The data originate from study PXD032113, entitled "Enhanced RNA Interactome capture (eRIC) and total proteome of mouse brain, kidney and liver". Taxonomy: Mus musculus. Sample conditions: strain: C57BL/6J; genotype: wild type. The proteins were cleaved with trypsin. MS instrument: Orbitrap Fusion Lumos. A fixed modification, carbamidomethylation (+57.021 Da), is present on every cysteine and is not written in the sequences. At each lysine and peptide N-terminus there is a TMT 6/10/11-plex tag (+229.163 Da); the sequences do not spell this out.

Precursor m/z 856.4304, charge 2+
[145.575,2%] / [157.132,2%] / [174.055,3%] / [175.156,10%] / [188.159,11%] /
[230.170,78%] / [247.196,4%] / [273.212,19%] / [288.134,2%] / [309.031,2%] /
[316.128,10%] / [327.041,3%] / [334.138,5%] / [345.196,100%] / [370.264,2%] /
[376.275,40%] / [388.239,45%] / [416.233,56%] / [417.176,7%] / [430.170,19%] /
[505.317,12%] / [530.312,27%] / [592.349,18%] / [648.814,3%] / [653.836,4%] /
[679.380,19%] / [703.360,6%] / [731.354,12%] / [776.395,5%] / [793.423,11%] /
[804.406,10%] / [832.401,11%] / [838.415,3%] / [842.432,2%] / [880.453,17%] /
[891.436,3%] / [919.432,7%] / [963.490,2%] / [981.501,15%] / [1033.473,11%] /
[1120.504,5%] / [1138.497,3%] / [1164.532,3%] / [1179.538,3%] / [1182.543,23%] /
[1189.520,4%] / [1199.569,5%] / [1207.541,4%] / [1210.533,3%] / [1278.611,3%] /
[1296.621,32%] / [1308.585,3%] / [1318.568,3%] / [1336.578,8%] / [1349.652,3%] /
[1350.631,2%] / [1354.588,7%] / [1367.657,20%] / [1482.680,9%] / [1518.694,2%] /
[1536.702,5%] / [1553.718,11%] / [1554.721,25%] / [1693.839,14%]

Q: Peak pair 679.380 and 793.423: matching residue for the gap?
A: gap=114.043; residue=asparagine (N); residue mass=114.043

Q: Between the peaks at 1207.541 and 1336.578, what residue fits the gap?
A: Here the gap is 129.037, a match for glutamate (E) with its residue mass of 129.043.

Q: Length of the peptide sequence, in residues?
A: Residues: 11.

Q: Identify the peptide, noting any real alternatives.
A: DAPW(diox)TSNSSEK, highly likely

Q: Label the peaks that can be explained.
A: cleaved tag at 230.170, internal PW(diox)-CO at 288.134, internal PW(diox) at 316.128, b1 at 345.196, y1 at 376.275, a2 at 388.239, b2 at 416.233, internal PW(diox)T at 417.176, y2 at 505.317, y3 at 592.349, y9++ at 648.814, y4 at 679.380, a4 at 703.360, b4 at 731.354, y5-NH3 at 776.395, y5 at 793.423, a5 at 804.406, b5 at 832.401, y6 at 880.453, a6 at 891.436, b6 at 919.432, y7-H2O at 963.490, y7 at 981.501, b7 at 1033.473, b8 at 1120.504, a9 at 1179.538, y8-NH3 at 1182.543, b9-H2O at 1189.520, y8 at 1199.569, b9 at 1207.541, y9-H2O at 1278.611, y9 at 1296.621, a10 at 1308.585, b10-H2O at 1318.568, b10 at 1336.578, y10-H2O at 1349.652, y10-NH3 at 1350.631, y10 at 1367.657

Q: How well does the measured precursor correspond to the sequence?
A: The error is -0.2 ppm, given a calculated m/z of 856.4306.